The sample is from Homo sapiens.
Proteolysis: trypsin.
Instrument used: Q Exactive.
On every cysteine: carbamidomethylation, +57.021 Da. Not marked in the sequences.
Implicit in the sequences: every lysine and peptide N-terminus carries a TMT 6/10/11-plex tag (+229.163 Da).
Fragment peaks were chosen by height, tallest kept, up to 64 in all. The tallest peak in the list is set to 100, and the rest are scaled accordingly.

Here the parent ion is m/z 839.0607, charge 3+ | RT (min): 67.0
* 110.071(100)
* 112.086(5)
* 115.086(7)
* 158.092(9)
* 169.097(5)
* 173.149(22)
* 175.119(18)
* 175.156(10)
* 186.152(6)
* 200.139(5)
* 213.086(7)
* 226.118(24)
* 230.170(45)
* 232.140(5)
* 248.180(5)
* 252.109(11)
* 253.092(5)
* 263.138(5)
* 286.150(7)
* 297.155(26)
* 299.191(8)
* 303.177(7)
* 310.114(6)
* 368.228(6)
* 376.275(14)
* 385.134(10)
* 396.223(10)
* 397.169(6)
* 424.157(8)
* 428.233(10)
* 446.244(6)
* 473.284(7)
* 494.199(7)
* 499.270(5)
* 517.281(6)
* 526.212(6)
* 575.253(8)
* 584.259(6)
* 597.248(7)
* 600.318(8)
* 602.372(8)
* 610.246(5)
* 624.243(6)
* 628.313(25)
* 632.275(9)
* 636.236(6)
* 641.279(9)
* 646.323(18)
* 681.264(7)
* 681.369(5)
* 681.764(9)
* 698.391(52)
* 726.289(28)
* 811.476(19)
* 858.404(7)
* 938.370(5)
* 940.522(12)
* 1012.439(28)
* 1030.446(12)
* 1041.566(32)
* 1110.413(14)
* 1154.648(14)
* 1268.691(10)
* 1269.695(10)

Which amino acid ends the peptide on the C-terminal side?
Arginine, R.

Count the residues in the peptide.
Its length is 21 residues.

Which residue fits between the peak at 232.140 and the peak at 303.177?
A residue mass of 71.037, that of alanine (A), matches the observed gap of 71.037.

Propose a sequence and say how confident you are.
S(ph)EAEPDGDHNITELPQAVAGR
Match probability: 0.99

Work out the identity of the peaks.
{"immonium H": 110.071, "immonium R-NH3": 112.086, "y1-NH3": 158.092, "y1": 175.119, "internal PD": 213.086, "internal PQ": 226.118, "cleaved tag": 230.170, "y2": 232.140, "internal HN": 252.109, "internal DH": 253.092, "y3-NH3": 286.150, "internal PQA": 297.155, "y3": 303.177, "internal GDH": 310.114, "internal PDGD": 385.134, "internal PQAV": 396.223, "b1": 397.169, "internal GDHN": 424.157, "b2-H3PO4": 428.233, "y5": 473.284, "b3-H3PO4": 499.270, "b2": 526.212, "b9-H3PO4++": 575.253, "b3": 597.248, "b9++": 624.243, "b4-H3PO4": 628.313, "b10-H3PO4++": 632.275, "internal PDGDHN": 636.236, "b10++": 681.264, "y7-NH3": 681.369, "b10++ isotope": 681.764, "y7": 698.391, "b4": 726.289, "y8": 811.476, "b6": 938.370, "y9": 940.522, "b8-H3PO4": 1012.439, "y10": 1041.566, "b8": 1110.413, "y11": 1154.648, "y12": 1268.691, "y12 isotope": 1269.695}

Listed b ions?
b1, b2, b3, b4, b6, b8, b9 and b10.

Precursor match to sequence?
The calculated m/z equals 839.0603; accordingly, the error equals +0.5 ppm.

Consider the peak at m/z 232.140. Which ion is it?
The peak at m/z 232.140 is assigned to y2, which represents the last 2 residues (GR), charge 1+.